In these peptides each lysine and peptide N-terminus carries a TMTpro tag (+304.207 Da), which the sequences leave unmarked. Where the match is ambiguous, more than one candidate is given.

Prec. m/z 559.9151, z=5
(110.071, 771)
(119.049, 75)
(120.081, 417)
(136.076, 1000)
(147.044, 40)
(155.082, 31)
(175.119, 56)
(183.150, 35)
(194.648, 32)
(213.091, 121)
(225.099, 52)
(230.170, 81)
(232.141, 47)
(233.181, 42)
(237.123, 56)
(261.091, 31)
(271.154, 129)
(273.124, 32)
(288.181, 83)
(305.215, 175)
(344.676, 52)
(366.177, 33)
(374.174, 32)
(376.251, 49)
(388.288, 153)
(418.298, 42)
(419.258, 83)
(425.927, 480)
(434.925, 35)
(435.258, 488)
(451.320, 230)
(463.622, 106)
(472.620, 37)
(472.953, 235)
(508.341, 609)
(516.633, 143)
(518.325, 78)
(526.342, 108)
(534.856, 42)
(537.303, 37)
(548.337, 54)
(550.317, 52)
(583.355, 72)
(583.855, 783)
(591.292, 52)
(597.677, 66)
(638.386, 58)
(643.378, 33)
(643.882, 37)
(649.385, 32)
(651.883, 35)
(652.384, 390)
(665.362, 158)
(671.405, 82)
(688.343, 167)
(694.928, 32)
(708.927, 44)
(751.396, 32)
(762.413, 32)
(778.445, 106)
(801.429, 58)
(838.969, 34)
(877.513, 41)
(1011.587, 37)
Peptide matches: {"NVTKDHIMEIFSTYGK": "secure, 99%"}
PTMs: only the fixed ones | Elemental formula: C108[13C]21H206N24[15N]6O35S | Calculated mass: 2794.5509 Da | Share of listed intensity explained: 67% | Bond coverage: 11 of 15 | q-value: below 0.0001 | Protein: RNA-binding protein with serine-rich domain 1 (RNPS1, Q15287) | Protein positions: 171-186 | Neutral mass: 2794.539 Da | Order taken from the database: T3-K4, I10-T13
Interpreted peaks:
- 110.071: imm H
- 120.081: imm F
- 136.076: imm Y
- 261.091: int(ME)
- 305.215: cleaved tag
- 366.177: int(DHI)
- 374.174: int(IME)
- 419.258: b1
- 435.258: b6+++
- 451.320: y1
- 472.953: b7+++
- 508.341: y2
- 516.633: b8+++
- 518.325: b2
- 526.342: b4++
- 548.337: int(KD)
- 583.855: b5++
- 643.378: b6-H2O++
- 643.882: b6-H2O++ M+1
- 649.385: int(TKD)
- 652.384: b6++
- 671.405: y3
- 708.927: b7++
- 838.969: b9++

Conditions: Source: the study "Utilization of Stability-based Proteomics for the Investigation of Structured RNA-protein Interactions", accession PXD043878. The sample material stems from Homo sapiens. Sample details: strain: LNCaP; material: nuclear lysate. Digestion enzyme: trypsin. MS instrument: Orbitrap Exploris 480 | fragmentation: HCD.